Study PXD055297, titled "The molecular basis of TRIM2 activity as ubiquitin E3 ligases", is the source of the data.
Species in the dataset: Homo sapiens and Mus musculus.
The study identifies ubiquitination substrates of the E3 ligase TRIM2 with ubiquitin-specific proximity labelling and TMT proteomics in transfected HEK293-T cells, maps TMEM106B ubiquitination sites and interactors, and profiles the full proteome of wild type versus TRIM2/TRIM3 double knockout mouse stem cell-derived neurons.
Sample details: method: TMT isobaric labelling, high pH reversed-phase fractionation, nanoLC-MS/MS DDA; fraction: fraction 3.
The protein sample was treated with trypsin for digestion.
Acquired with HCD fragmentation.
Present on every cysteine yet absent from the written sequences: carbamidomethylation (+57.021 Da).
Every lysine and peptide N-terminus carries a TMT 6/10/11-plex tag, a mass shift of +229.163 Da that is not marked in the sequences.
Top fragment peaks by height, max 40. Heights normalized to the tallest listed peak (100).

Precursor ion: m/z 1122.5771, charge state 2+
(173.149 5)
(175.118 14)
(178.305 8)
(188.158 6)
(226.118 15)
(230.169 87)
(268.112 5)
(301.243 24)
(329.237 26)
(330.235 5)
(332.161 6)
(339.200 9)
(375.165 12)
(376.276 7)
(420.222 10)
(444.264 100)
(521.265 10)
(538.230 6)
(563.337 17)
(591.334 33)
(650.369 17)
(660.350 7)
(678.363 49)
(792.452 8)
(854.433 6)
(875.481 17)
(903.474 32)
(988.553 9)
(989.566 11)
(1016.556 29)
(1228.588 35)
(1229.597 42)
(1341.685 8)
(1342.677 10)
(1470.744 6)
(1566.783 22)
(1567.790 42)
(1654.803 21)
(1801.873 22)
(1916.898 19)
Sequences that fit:
  VDFSPQLPYNYAVTASSR (almost certain)
Precursor error: -1.3 ppm
Share of listed intensity explained: 79%
Bonds covered: 10 of 17
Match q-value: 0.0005
Species: Mus musculus
Measured neutral mass: 2243.140 Da
Order not fixed by the main ion series: P5-Q6, P8-N10, Y11-V13, A15-S17
Annotated peaks: y1 175.118 | int(PQ) 226.118 | tag ion 230.169 | a1 301.243 | b1 329.237 | int(FSP) 332.161 | int(PQL) 339.200 | int(PYN) 375.165 | y4 420.222 | b2 444.264 | y5 521.265 | int(PYNY) 538.230 | a3 563.337 | b3 591.334 | a4 650.369 | b4-H2O 660.350 | b4 678.363 | y8 854.433 | a6 875.481 | b6 903.474 | b7 1016.556 | y11 1228.588 | y11 isotope 1229.597 | y12 1341.685 | y12 isotope 1342.677 | y14 1566.783